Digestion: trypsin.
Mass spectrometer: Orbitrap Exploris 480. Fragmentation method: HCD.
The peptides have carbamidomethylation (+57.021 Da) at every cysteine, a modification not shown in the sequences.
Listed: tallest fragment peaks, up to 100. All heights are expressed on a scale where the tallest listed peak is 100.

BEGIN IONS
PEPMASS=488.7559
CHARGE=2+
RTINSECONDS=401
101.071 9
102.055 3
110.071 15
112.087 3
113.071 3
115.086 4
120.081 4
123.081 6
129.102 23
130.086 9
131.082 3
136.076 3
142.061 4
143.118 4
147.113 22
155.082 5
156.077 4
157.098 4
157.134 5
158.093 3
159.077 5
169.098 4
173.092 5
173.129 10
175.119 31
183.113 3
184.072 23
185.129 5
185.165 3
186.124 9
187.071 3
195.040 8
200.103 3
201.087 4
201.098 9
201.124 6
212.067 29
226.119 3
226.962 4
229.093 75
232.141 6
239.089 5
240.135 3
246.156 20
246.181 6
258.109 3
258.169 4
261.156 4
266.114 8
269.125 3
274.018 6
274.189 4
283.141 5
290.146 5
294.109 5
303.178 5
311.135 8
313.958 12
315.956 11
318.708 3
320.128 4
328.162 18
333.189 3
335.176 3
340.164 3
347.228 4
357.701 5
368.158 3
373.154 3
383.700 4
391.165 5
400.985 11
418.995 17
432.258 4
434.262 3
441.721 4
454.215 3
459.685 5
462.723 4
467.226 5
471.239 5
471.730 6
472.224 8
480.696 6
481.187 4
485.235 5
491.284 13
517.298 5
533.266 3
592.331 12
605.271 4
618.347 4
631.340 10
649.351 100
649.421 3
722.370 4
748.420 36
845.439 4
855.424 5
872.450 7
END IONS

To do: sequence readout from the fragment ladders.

The 2+ precursor at m/z 488.7559 corresponds to a neutral mass of 975.497 Da.

We read the y series from the C-terminus, starting from water plus a proton (19.018):
y1 147.113: +128.095 = K
y2 246.181: +99.068 = V
y3 347.228: +101.047 = T
y4 434.262: +87.034 = S
y5 491.284: +57.022 = G
y6 592.331: +101.047 = T
y7 649.351: +57.020 = G
y8 748.420: +99.069 = V
The gap from the last y ion to the whole peptide (MH+) is 228.08, which corresponds to a gap, perhaps M + P, or N + N

Reading from the N-terminal end, the b series starts at a proton (1.007):
b2 229.093: +228.086 = a gap, perhaps M + P, or N + N
b3 328.162: +99.069 = V

Reading, N- to C-terminus: {228.086}VGTGSTVK (unresolved stretches are given as masses).

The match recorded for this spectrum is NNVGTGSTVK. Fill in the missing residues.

NN accounts for the 228.086 gap (calc. 228.086).
Its calculated mass is 975.499 Da, and the precursor gives 975.497.

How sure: firm, 99%
What each peak is: 147.11 y1 +K, 246.18 y2 +V, 347.23 y3 +T, 434.26 y4 +S, 491.28 y5 +G, 592.33 y6 +T, 649.35 y7 +G, 748.42 y8 +V, 229.09 b2 +NN, 328.16 b3 +V, 129.10 y1-H2O, 130.09 y1-NH3, 631.34 y7-H2O, 845.44 y9-NH3, 212.07 b2-NH3, 311.14 b3-NH3, 368.16 b4-NH3, 201.10 a2, 131.08 int(GT-CO), 157.10 int(VG), 159.08 int(GT), 173.13 int(TV-CO), 183.11 int(TV-H2O), 201.12 int(TV)